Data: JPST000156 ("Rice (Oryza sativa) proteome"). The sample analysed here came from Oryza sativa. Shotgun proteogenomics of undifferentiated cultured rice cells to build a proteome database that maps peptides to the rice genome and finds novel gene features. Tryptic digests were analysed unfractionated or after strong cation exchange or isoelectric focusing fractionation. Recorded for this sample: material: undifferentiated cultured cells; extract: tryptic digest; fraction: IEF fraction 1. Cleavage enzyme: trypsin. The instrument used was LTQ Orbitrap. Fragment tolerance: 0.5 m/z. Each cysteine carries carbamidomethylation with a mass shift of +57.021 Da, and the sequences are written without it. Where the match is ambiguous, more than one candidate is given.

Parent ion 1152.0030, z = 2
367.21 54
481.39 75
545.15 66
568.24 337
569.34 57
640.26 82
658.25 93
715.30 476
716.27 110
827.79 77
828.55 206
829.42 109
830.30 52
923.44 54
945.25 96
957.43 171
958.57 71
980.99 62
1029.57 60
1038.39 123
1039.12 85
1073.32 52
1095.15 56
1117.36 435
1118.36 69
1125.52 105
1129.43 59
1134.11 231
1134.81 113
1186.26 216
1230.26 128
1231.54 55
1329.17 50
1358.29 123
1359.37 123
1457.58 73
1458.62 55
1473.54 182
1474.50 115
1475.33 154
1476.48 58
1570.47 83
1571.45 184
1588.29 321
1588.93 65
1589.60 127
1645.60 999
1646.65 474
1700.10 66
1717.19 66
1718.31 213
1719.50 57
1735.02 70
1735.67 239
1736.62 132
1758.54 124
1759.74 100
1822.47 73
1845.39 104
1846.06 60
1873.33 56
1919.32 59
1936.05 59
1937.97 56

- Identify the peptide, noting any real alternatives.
  NLDDSIGDDQLCELFSNYGK - 0.99

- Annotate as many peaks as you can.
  {"367.21": "y3", "545.15": "b5", "568.24": "y5", "569.34": "y5 isotope", "640.26": "b6-18", "658.25": "b6", "715.30": "y6 or b7", "828.55": "y7", "829.42": "y7 isotope", "923.44": "y16(2+)", "945.25": "b9", "957.43": "y8", "958.57": "y8 isotope", "980.99": "y17(2+)", "1038.39": "y18(2+)", "1073.32": "b10", "1095.15": "y19(2+)", "1117.36": "y9", "1118.36": "y9 isotope", "1186.26": "b11", "1230.26": "y10", "1358.29": "y11", "1359.37": "y11 isotope", "1457.58": "b13-18", "1458.62": "b13-18 isotope", "1473.54": "y12", "1474.50": "y12 isotope", "1475.33": "b13", "1476.48": "b13 isotope", "1570.47": "b14-18 or y13-18", "1571.45": "b14-17 or y13-17", "1588.29": "y13", "1645.60": "y14", "1646.65": "y14 isotope", "1735.67": "b15", "1736.62": "b15 isotope", "1758.54": "y15", "1822.47": "b16"}